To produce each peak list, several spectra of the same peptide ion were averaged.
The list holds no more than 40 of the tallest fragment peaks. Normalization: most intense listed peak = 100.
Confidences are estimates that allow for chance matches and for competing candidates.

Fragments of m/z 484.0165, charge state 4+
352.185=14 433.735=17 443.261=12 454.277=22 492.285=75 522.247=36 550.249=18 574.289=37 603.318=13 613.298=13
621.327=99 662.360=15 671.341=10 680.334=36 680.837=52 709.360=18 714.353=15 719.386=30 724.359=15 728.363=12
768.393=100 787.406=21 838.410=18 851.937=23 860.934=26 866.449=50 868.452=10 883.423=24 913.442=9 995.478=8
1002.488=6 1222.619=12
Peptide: IVFTIHNLEFGAHHIGK
Posterior probability: 99%
Mods: none | Calculated monoisotopic mass: 1932.0370 Da | Matched intensity: 44% | Backbone bonds with an ion: 9 of 16
Explained peaks:
352.185=14 [?] 433.735=17 [y8++] 443.261=12 [b4-H2O] 454.277=22 [y4] 492.285=75 [?] 522.247=36 [?] 550.249=18 [?] 574.289=37 [y15+++] 603.318=13 [?] 613.298=13 [?]
621.327=99 [?] 662.360=15 [y6] 671.341=10 [y12-H2O++] 680.334=36 [y12++] 680.837=52 [y12++ isotope] 709.360=18 [?] 714.353=15 [?] 719.386=30 [y7] 724.359=15 [?] 728.363=12 [y13-NH3++]
768.393=100 [?] 787.406=21 [y14++] 838.410=18 [?] 851.937=23 [y15-H2O++] 860.934=26 [y15++] 866.449=50 [y8] 868.452=10 [?] 883.423=24 [?] 913.442=9 [?] 995.478=8 [y9]
1002.488=6 [?] 1222.619=12 [y11]

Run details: This one is from Zea mays. Fragmentation type: CID.